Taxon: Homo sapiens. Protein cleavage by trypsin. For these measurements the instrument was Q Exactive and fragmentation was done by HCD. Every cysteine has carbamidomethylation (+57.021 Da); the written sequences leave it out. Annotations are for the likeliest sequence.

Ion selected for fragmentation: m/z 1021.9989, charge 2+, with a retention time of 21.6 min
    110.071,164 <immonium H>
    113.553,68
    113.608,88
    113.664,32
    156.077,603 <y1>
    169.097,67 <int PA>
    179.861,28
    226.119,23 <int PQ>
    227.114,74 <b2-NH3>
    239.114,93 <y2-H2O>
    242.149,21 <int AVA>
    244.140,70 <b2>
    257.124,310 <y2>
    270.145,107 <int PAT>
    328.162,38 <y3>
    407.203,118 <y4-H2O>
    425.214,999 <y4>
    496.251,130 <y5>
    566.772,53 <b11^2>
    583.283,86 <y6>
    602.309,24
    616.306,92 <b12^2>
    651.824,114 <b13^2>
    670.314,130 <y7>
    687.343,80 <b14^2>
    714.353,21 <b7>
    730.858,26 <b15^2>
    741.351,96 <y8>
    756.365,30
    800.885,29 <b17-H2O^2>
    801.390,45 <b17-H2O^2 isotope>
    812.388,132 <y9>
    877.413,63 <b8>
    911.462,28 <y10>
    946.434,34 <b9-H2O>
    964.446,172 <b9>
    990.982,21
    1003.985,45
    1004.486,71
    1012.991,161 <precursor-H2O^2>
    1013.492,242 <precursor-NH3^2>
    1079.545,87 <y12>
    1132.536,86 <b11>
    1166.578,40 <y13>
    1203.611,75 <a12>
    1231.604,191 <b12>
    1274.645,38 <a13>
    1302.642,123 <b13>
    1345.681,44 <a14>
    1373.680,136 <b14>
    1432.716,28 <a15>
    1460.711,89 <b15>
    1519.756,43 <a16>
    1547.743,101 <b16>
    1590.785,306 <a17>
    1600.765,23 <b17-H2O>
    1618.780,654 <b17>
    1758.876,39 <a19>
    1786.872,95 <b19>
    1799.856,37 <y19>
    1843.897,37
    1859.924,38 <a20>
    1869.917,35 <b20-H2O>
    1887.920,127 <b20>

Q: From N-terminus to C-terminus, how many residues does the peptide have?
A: 21 residues.

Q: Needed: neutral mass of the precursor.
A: Multiplying (m/z − 1.00728) by 2 gives a neutral mass of 2041.983 Da.

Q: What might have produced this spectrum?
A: SRPQASSYSPAVAASSAPATH
Reliability: secure

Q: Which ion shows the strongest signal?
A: m/z 425.214 is y4: the last 4 residues (PATH), charge 1+.

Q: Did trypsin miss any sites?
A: Zero.

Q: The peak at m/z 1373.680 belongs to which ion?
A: At m/z 1373.680: b14, corresponding to the first 14 residues (SRPQASSYSPAVAA), charge 1+.

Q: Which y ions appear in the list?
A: y1, y2, y3, y4, y5, y6, y7, y8, y9, y10, y12, y13 and y19.